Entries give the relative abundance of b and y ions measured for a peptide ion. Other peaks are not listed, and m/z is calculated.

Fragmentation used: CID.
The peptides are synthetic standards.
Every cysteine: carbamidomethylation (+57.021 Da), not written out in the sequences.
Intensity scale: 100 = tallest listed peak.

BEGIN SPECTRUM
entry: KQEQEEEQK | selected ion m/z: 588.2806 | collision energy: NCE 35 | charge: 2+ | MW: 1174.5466
Peak,mz,Abund,annotation
1,1047.459,77,y8
2,1029.448,21,b8
3,919.400,74,y7
4,901.390,100,b7
5,790.358,26,y6
6,772.347,27,b6
7,662.299,42,y5
8,643.305,18,b5
9,533.257,22,y4
10,524.233,24,y8^2
11,515.228,58,b8^2
12,404.214,11,y3
13,386.203,33,b3
14,275.171,18,y2
15,257.635,18,b4^2
16,257.161,18,b2
END SPECTRUM

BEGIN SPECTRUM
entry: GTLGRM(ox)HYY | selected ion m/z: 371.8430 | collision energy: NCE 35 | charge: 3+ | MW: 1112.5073
Peak,mz,Abund,annotation
1,769.377,1,b7
2,632.318,1,b6
3,629.239,1,y4
4,528.750,1,y8^2
5,485.283,1,b5
6,478.226,100,y7^2
7,466.724,8,b8^2
8,421.684,16,y6^2
9,393.174,1,y5^2
10,385.192,1,b7^2
11,345.145,4,y2
12,329.182,1,b4
13,315.123,1,y4^2
14,272.160,1,b3
15,243.145,1,b5^2
16,182.081,2,y1
17,159.076,8,b2
END SPECTRUM

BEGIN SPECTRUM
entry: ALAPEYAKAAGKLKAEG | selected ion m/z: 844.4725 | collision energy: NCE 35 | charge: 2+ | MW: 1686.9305
Peak,mz,Abund,annotation
1,1503.817,2,y15
2,1432.779,11,y14
3,1412.826,1,b14
4,1335.727,2,y13
5,1284.731,11,b13
6,1206.684,7,y12
7,1171.647,9,b12
8,1043.621,13,y11
9,1043.552,13,b11
10,986.531,11,b10
11,972.584,13,y10
12,915.493,9,b9
13,808.954,7,y16^2
14,806.956,56,b16^2
15,773.452,12,y8
16,752.412,29,y15^2
17,742.435,22,b15^2
18,716.893,100,y14^2
19,716.361,6,b7
20,706.917,36,b14^2
21,702.414,13,y7
22,668.367,2,y13^2
23,645.393,10,y6
24,645.324,10,b6
25,642.869,4,b13^2
26,603.846,6,y12^2
27,586.327,1,b12^2
28,522.314,1,y11^2
29,522.280,1,b11^2
30,517.298,8,y5
31,482.261,2,b5
32,458.250,2,b9^2
33,404.214,7,y4
34,387.229,5,y8^2
35,276.119,1,y3
36,256.166,1,b3
END SPECTRUM

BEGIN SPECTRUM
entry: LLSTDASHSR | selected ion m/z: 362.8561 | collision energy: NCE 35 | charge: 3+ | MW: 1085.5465
Peak,mz,Abund,annotation
1,825.410,1,b8
2,773.354,1,y7
3,688.351,1,b7
4,672.306,1,y6
5,601.319,1,b6
6,557.279,1,y5
7,530.282,1,b5
8,487.239,8,y9^2
9,486.242,3,y4
10,456.725,1,b9^2
11,430.696,100,y8^2
12,415.255,1,b4
13,413.209,1,b8^2
14,399.210,1,y3
15,387.180,2,y7^2
16,336.657,2,y6^2
17,314.207,1,b3
18,279.143,3,y5^2
19,262.151,1,y2
20,227.175,13,b2
21,200.109,2,y3^2
22,175.119,2,y1
23,131.579,1,y2^2
END SPECTRUM

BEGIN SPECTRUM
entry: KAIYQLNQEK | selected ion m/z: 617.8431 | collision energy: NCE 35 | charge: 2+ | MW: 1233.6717
Peak,mz,Abund,annotation
1,1106.584,90,y9
2,1088.573,30,b9
3,1035.547,67,y8
4,959.531,15,b8
5,922.463,100,y7
6,831.472,11,b7
7,759.400,42,y6
8,717.429,23,b6
9,631.341,34,y5
10,604.345,13,b5
11,553.796,1,y9^2
12,544.790,3,b9^2
13,518.277,34,y8^2
14,518.257,34,y4
15,480.269,3,b8^2
16,476.287,21,b4
17,461.735,2,y7^2
18,416.240,2,b7^2
19,404.214,4,y3
20,380.203,1,y6^2
21,359.218,1,b6^2
22,316.174,1,y5^2
23,313.223,15,b3
24,302.676,1,b5^2
25,276.155,5,y2
26,200.139,5,b2
END SPECTRUM

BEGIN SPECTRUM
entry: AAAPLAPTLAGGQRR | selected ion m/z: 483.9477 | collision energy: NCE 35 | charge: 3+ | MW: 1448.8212
Peak,mz,Abund,annotation
1,934.536,1,b11
2,689.899,2,y14^2
3,654.381,31,y13^2
4,638.362,1,b14^2
5,618.862,100,y12^2
6,592.345,1,b7
7,573.322,1,y5
8,570.336,7,y11^2
9,516.300,1,y4
10,513.794,6,y10^2
11,495.293,1,b6
12,478.275,3,y9^2
13,459.279,1,y3
14,429.749,1,y8^2
15,424.255,1,b5
16,379.225,1,y7^2
17,311.171,1,b4
18,287.164,1,y5^2
19,258.654,1,y4^2
20,214.119,11,b3
21,175.119,1,y1
22,143.081,2,b2
END SPECTRUM

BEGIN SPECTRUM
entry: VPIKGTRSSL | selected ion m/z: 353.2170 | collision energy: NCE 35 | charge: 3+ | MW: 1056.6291
Peak,mz,Abund,annotation
1,861.515,1,y8
2,748.431,1,y7
3,620.336,1,y6
4,596.377,1,b6
5,563.315,1,y5
6,495.329,1,b5
7,479.788,100,y9^2
8,462.267,1,y4
9,438.307,1,b4
10,431.261,16,y8^2
11,376.742,1,b7^2
12,374.719,1,y7^2
13,310.672,1,y6^2
14,306.166,1,y3
15,298.692,1,b6^2
16,282.161,1,y5^2
17,248.168,1,b5^2
18,231.637,1,y4^2
19,219.657,1,b4^2
20,219.134,1,y2
21,197.128,1,b2
22,132.102,1,y1
END SPECTRUM

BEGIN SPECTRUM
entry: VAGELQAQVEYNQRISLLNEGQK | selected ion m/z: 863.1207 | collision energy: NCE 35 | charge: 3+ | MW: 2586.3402
Peak,mz,Abund,annotation
1,1899.992,1,b17
2,1699.876,1,b15
3,1691.871,1,y14
4,1586.792,1,b14
5,1562.828,1,y13
6,1430.691,1,b13
7,1399.765,1,y12
8,1302.632,2,b12
9,1285.722,1,y11
10,1244.643,7,y22^2
11,1221.125,3,b22^2
12,1209.125,44,y21^2
13,1188.589,7,b11
14,1180.614,11,y20^2
15,1157.664,6,y10
16,1157.095,7,b21^2
17,1128.585,5,b20^2
18,1116.093,69,y19^2
19,1059.551,75,y18^2
20,1025.526,9,b10
21,1007.042,5,b18^2
22,1001.563,7,y9
23,995.521,100,y17^2
24,960.003,50,y16^2
25,950.500,12,b17^2
26,896.484,47,b9
27,895.973,47,y15^2
28,888.479,10,y8
29,846.439,57,y14^2
30,801.446,12,y7
31,797.415,14,b8
32,793.900,11,b14^2
33,781.918,27,y13^2
34,700.386,17,y12^2
35,688.362,7,y6
36,669.357,12,b7
37,643.365,7,y11^2
38,598.320,8,b6
39,579.336,6,y10^2
40,575.278,4,y5
41,501.285,2,y9^2
42,470.261,7,b5
43,461.235,1,y4
44,401.227,1,y7^2
45,357.177,6,b4
46,332.193,2,y3
47,288.143,1,y5^2
48,275.171,1,y2
END SPECTRUM

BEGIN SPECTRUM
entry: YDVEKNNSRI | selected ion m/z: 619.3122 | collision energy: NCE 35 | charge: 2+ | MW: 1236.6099
Peak,mz,Abund,annotation
1,1106.522,1,b9
2,1074.554,1,y9
3,959.527,8,y8
4,950.421,1,b8
5,863.389,3,b7
6,860.458,35,y7
7,749.346,4,b6
8,731.416,49,y6
9,635.304,2,b5
10,603.321,61,y5
11,553.765,30,b9^2
12,537.781,25,y9^2
13,507.209,12,b4
14,489.278,18,y4
15,480.267,100,y8^2
16,475.714,1,b8^2
17,432.198,1,b7^2
18,430.733,8,y7^2
19,378.166,8,b3
20,375.235,6,y3
21,375.177,6,b6^2
22,366.212,14,y6^2
23,318.155,1,b5^2
24,288.203,2,y2
25,279.098,21,b2
END SPECTRUM

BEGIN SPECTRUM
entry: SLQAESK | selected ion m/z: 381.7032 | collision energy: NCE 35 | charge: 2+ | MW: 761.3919
Peak,mz,Abund,annotation
1,675.367,1,y6
2,616.294,1,b6
3,562.283,100,y5
4,529.262,3,b5
5,434.225,26,y4
6,400.219,2,b4
7,363.187,4,y3
8,338.187,2,y6^2
9,329.182,7,b3
10,281.645,10,y5^2
11,234.145,7,y2
12,217.616,1,y4^2
13,201.123,36,b2
14,147.113,1,y1
END SPECTRUM

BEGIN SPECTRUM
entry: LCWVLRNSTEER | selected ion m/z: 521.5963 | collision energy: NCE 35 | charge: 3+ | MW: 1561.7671
Peak,mz,Abund,annotation
1,1259.620,1,b10
2,1130.578,1,b9
3,1103.580,1,y9
4,1029.530,1,b8
5,942.498,1,b7
6,891.428,1,y7
7,828.455,1,b6
8,735.327,4,y6
9,725.349,25,y11^2
10,694.835,1,b11^2
11,672.354,1,b5
12,645.333,100,y10^2
13,630.314,1,b10^2
14,621.284,3,y5
15,565.792,1,b9^2
16,559.270,2,b4
17,552.294,13,y9^2
18,534.252,5,y4
19,515.269,1,b8^2
20,502.760,9,y8^2
21,471.753,3,b7^2
22,460.201,4,b3
23,446.218,7,y7^2
24,433.204,3,y3
25,414.731,4,b6^2
26,368.167,1,y6^2
27,311.146,1,y5^2
28,304.162,5,y2
29,274.122,22,b2
30,267.630,1,y4^2
31,217.106,1,y3^2
32,175.119,1,y1
END SPECTRUM